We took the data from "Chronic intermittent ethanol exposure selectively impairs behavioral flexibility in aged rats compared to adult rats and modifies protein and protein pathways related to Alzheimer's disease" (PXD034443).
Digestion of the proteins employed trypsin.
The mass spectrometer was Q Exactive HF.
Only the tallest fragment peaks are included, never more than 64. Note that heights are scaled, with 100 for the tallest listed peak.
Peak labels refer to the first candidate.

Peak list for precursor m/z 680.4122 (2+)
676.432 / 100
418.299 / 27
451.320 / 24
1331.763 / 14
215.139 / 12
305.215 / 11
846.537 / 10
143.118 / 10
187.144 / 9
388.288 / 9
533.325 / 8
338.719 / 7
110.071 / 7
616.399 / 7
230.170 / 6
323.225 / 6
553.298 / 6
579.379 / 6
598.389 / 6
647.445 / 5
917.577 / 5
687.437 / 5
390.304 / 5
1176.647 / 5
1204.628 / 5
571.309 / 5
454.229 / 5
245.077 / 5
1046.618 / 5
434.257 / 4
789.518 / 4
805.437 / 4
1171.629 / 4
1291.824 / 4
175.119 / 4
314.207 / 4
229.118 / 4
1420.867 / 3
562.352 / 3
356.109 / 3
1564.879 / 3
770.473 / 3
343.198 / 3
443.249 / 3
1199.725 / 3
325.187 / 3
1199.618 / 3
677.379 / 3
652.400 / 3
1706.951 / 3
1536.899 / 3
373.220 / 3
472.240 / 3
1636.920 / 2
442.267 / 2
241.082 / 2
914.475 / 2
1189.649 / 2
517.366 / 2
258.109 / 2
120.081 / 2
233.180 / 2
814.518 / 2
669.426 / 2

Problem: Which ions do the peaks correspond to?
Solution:
451.320: y1
579.379: y2
676.432: y3
789.518: y4
846.537: y5
917.577: y6
1046.618: y7
215.139: b2
314.207: b3
443.249: b4
571.309: b6
562.352: y2-NH3
553.298: b6-H2O
187.144: a2
229.118: int VE
258.109: int EAG
305.215: intact tag

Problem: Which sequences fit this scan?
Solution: TLVEAGLPQK(tmtpro) - almost certain, 99%

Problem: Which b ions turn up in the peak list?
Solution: b2, b3, b4 and b6.

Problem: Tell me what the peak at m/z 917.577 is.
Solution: The m/z 917.577 peak is y6, meaning the last 6 residues (AGLPQK), charge 1+.

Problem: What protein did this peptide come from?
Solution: Heterogeneous nuclear ribonucleoprotein Q (Hnrnpr, Q566E4), residues 32 to 41 (not unique: other genes encoding it, 1).

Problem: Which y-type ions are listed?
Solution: y1, y2, y3, y4, y5, y6 and y7.